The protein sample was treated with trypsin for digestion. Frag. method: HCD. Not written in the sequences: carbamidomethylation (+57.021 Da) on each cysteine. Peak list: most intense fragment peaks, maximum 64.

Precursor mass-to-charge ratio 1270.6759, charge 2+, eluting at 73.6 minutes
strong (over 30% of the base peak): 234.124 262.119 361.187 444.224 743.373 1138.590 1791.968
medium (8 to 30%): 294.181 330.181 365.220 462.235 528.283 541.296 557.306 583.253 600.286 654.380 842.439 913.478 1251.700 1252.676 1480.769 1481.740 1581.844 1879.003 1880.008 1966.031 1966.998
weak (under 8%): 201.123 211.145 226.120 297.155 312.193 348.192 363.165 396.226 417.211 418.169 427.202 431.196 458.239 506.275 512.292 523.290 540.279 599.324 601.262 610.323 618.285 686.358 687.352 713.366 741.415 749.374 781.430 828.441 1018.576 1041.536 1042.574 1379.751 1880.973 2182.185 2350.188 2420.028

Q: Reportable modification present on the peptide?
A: Negative.

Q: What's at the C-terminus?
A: K, that is, lysine.

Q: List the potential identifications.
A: NFVTISSPLTTQLPQAVGSAYAFK (high)

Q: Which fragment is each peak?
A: 201.12 = int VT, 211.15 = int PL, 226.12 = int PQ, 234.12 = a2, 262.12 = b2, 294.18 = y2, 297.16 = int PQA, 312.19 = int PLT, 348.19 = y3-NH3, 361.19 = b3, 365.22 = y3, 396.23 = int PQAV, 444.22 = b4-H2O, 462.24 = b4, 528.28 = y4, 540.28 = int PQAVGS, 541.30 = int PLTTQ, 557.31 = b5-H2O, 599.32 = y5, 654.38 = int PLTTQL, 686.36 = y6, 743.37 = y7, 842.44 = y8, 913.48 = y9, 1041.54 = y10, 1138.59 = y11, 1480.77 = y14, 1581.84 = y15, 1791.97 = y17, 1879.00 = y18, 1880.01 = y18 13C, 1966.03 = y19

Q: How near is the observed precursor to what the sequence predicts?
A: The calculated m/z equals 1270.6734; accordingly, the error equals +2.0 ppm.

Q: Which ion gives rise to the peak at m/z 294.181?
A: The ion observed at m/z 294.181 is y2. It represents the last 2 residues (FK), charge 1+.

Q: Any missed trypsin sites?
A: No missed sites.